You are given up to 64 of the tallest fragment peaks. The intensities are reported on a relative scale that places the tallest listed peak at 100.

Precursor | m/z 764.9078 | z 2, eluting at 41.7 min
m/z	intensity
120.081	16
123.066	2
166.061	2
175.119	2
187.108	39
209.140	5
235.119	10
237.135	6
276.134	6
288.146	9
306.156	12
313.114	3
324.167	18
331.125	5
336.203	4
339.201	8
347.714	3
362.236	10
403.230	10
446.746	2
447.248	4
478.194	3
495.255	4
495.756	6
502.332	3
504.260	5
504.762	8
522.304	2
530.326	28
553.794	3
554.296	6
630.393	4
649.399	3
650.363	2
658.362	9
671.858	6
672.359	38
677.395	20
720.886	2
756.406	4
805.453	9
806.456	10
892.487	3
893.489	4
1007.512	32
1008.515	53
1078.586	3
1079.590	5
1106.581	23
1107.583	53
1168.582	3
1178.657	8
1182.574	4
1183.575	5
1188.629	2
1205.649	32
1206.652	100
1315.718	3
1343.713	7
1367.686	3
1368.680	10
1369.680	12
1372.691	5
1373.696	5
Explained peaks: 187.108: y2 +PA | 324.167: y3 +H | 522.304: y5 +VV | 362.236: b1 +(+304.21)-G | 530.326: b3 +PA | 677.395: b4 +F | 805.453: b5 +Q | 892.487: b6 +S | 1007.512: b7 +D | 1106.581: b8 +V | 1205.649: b9 +V | 671.858: b10^2 +H | 306.156: y3-18 | 1188.629: b9-17 | 502.332: a3 | 649.399: a4 | 1078.586: a8 | 313.114: QSD-18 internal | 331.125: QSD internal | 336.203: VVH internal | 478.194: FQSD internal | 120.081: imm F
Shortlist:
1. (+304.21)-GPAFQSDVVHPA	99%
Modified residues: a TMTpro tag on the N-terminus | Formula: C63[13C]7H106N16[15N]2O20 | Bonds covered: 9 of 11 | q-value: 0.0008 | Protein match: Autophagy-related protein 2 homolog B (Atg2b, Q80XK6) | Protein positions: 472-483 | Species: Mus musculus | Precursor neutral mass: 1527.801 Da | Peptide ends: one end was not made by the enzyme | Order not fixed by the main ion series: P2-A3, P11-A12

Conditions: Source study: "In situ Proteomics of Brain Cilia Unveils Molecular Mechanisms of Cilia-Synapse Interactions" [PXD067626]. In terms of species, the sample is from Mus musculus. Protein cleavage by trypsin. Peptides were fragmented with HCD.